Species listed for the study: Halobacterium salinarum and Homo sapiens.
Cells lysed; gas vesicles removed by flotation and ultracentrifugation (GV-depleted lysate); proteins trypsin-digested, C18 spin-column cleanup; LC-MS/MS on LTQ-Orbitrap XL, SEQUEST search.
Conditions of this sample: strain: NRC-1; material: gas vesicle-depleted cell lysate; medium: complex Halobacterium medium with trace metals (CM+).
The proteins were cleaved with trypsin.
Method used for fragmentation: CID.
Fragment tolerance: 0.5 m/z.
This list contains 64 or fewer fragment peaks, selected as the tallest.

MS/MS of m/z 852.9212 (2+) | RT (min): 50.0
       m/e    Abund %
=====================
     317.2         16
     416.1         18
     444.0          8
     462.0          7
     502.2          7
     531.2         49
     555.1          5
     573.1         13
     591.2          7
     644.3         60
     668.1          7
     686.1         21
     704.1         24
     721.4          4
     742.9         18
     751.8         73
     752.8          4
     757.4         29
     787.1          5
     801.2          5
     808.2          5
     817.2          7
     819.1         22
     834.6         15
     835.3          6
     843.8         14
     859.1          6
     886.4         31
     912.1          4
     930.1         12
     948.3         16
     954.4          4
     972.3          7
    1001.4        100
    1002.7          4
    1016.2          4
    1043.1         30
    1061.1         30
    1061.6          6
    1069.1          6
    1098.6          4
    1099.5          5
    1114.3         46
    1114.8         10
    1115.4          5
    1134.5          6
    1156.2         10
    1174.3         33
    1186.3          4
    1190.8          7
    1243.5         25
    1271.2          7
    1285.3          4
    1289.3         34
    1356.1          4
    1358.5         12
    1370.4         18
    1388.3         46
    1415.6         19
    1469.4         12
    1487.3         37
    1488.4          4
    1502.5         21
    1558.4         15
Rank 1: AMSGDELDEILDVVAK (0.99)
PTMs: none | Molecular formula: C72H121N17O28S | Calculated mass: 1703.8288 Da | Precursor mass error: -0.5 ppm | Protein: DNA-directed RNA polymerase subunit Rpo4 (rpoF, Q9HQG9) | Residues: 102-117 | Organism: Halobacterium salinarum | Cleavage: one end was not made by the enzyme | Residues whose order the peaks leave open: none
Assignments:
317.2  y3+
416.1  y4+
444.0  b5-H2O+
462.0  b5+
531.2  y5+
573.1  b6-H2O+
591.2  b6+
644.3  y6+
686.1  b7-H2O+
704.1  b7+
742.9  y14-H2O++
751.8  y14++
757.4  y7+
801.2  b8-H2O+
808.2  y15-H2O++
817.2  y15++
819.1  b8+
843.8  prec-H2O++
886.4  y8+
930.1  b9-H2O+
948.3  b9+
1001.4  y9+
1043.1  b10-H2O+
1061.1  b10+
1114.3  y10+
1156.2  b11-H2O+
1174.3  b11+
1243.5  y11+
1289.3  b12+
1358.5  y12+
1370.4  b13-H2O+
1388.3  b13+
1415.6  y13+
1469.4  b14-H2O+
1487.3  b14+
1488.4  b14+ iso1
1502.5  y14+
1558.4  b15+